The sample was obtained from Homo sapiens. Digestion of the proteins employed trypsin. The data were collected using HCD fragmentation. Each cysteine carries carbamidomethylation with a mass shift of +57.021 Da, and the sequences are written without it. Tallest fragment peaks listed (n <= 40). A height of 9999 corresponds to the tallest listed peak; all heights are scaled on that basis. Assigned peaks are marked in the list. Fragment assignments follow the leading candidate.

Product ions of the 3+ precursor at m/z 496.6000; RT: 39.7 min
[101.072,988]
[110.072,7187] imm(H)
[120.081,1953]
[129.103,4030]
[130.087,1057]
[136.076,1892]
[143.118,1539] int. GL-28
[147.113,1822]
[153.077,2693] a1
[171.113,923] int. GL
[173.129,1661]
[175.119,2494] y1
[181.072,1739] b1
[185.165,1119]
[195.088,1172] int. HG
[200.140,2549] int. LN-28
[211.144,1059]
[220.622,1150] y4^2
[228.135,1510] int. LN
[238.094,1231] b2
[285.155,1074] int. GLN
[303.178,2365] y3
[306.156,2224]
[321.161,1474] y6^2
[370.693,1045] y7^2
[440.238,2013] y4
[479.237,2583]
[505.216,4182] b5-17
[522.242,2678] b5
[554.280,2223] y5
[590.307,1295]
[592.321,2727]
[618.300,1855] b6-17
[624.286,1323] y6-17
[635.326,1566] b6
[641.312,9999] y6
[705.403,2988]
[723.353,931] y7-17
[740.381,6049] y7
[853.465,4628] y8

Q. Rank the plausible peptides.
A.
  (carb)-HGLNGILVSNHGAR (confidence 99%)